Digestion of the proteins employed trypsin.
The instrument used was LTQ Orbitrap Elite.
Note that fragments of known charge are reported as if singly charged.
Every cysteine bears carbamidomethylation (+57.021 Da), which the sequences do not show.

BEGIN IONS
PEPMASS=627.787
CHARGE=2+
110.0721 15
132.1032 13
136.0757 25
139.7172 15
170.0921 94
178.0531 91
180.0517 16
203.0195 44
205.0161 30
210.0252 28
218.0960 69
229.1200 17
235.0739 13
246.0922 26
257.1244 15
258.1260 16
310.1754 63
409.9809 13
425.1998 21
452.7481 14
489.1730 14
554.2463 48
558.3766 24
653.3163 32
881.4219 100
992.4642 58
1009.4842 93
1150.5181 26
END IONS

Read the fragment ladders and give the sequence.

The neutral mass is 1253.559 Da for the 2+ precursor at m/z 627.787.

y series read C-terminus first; origin at water plus a proton (19.018):
y2 310.1754: +291.1576 = a gap (could be K + Y, in either order)
y3 425.1998: +115.0244 = D
y4 554.2463: +129.0465 = E
y5 653.3163: +99.0700 = V
y7 881.4219: +228.1056 = a gap (could be D + L/I, or E + V, or M + P, or N + N, in either order)
y8 1009.4842: +128.0623 = Q
Mass difference, last y ion to MH+: 245.08 = a gap (could be M + N, in either order)

b ladder, starting at 1.007 for a proton, read from the N-terminus:
b2 246.0922: +245.0849 = a gap (could be M + N, in either order)
b4 489.1730: +243.0808 = a gap (could be D + Q, or E + N, or G + W, in either order)

Given the precursor mass, the b ion at 489.1730 and the y ion at 881.4219 break bonds that are 115.02 apart: D
Given the precursor mass, the b ion at 489.1730 and the y ion at 653.3163 break bonds that are 113.08 apart: L/I

Partial sequence: {245.0849}QDLVED{291.1576}. Leu and Ile weigh the same, so both are written L.

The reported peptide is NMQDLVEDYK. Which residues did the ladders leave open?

NM weighs 245.083, for the gap of 245.0849.
YK weighs 291.158, for the gap of 291.1576.
Calculated mass 1253.560 Da; observed 1253.559 Da.

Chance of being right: 99%
Fragment ions:
881.4219: y7
1009.4842: y8
218.0960: a2
310.1754: y2
992.4642: y8-NH3
554.2463: y4
653.3163: y5
246.0922: b2
136.0757: imm. Y
425.1998: y3
229.1200: int. DL
489.1730: b4